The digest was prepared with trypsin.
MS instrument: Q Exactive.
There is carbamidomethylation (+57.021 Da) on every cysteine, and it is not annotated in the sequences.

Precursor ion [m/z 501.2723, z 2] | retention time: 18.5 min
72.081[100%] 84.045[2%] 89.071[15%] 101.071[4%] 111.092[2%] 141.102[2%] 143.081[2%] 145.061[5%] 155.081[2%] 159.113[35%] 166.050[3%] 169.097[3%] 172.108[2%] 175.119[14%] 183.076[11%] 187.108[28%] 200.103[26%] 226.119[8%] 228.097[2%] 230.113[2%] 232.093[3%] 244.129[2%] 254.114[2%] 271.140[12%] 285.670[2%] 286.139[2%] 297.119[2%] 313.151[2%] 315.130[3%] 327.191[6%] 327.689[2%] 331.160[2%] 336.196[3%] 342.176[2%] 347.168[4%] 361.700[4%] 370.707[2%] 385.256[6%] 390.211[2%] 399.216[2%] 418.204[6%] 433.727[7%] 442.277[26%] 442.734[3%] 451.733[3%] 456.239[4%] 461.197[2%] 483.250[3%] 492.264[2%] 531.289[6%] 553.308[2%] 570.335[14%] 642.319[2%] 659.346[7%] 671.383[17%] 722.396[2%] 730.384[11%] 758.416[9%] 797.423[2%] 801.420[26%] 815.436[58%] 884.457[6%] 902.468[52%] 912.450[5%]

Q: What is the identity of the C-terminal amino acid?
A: That is arginine (R).

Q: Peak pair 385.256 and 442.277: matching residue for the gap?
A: The peaks are 57.021 apart, matching glycine (G) with residue mass 57.021.

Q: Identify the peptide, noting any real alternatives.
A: VSGSTQGPIR (firm, 99%)

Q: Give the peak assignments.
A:
| m/z | ion |
|---|---|
| 72.081 | imm V |
| 84.045 | imm Q-NH3 |
| 101.071 | imm Q |
| 145.061 | int SG |
| 155.081 | int GP |
| 159.113 | a2 |
| 169.097 | b2-H2O |
| 175.119 | y1 |
| 187.108 | b2 |
| 226.119 | b3-H2O |
| 230.113 | int TQ |
| 232.093 | int SGS |
| 244.129 | b3 |
| 285.670 | y5 2+ |
| 313.151 | b4-H2O |
| 327.191 | y6-H2O 2+ |
| 331.160 | b4 |
| 336.196 | y6 2+ |
| 370.707 | y7-H2O 2+ |
| 385.256 | y3 |
| 399.216 | y8-H2O 2+ |
| 442.277 | y4 |
| 442.734 | y9-H2O 2+ |
| 451.733 | y9 2+ |
| 492.264 | parent-H2O 2+ |
| 553.308 | y5-NH3 |
| 570.335 | y5 |
| 671.383 | y6 |
| 758.416 | y7 |
| 797.423 | y8-H2O |
| 815.436 | y8 |
| 884.457 | y9-H2O |
| 902.468 | y9 |

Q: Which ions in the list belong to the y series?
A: y1, y3, y4, y5, y6, y7, y8 and y9.